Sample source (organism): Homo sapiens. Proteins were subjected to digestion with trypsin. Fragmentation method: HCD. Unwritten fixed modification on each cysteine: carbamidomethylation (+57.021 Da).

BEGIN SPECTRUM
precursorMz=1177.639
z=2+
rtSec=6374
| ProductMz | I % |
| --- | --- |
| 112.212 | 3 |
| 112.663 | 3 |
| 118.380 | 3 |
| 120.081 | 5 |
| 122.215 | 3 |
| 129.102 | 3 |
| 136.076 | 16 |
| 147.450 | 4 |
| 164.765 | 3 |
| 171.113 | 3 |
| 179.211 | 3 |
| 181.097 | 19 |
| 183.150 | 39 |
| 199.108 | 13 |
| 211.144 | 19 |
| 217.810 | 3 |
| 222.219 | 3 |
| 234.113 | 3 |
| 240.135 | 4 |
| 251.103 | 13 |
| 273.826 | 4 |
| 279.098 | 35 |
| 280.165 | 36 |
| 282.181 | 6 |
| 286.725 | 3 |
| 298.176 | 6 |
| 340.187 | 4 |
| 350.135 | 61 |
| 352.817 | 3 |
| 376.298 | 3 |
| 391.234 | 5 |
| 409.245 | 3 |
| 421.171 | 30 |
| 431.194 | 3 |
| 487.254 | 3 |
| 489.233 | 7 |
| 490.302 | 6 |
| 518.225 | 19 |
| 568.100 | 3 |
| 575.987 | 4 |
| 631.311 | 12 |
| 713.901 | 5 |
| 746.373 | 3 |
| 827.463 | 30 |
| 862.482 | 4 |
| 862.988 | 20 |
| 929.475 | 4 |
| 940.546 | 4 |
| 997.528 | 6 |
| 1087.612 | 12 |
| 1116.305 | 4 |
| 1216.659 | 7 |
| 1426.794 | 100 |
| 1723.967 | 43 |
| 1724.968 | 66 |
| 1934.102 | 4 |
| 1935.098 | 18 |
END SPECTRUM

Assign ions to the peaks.
y7 827.463
y8 +L 940.546
y9 +F 1087.612
y10 +E 1216.659
y12 +PL 1426.794
y12++ 713.901
y15 +PTV 1723.967
y15++ 862.482
y17 +PI 1934.102
b2 +DY 279.098
b3 +A 350.135
b4 +A 421.171
b5 +P 518.225
b6 +I 631.311
a2 251.103
internal PT-CO 171.113
internal PT-H2O 181.097
internal PI-CO 183.150
internal PT 199.108
internal PI 211.144
internal AAP 240.135
internal PTV-H2O 280.165
internal API 282.181
internal PTV 298.176
internal PLE 340.187
internal PIPT 409.245
internal PLEF 487.254
imm F 120.081
imm Y 136.076
y15 isotope 1724.968

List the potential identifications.
DYAAPIPTVPLEFLPEEIALR (confident)

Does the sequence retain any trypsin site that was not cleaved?
It has none.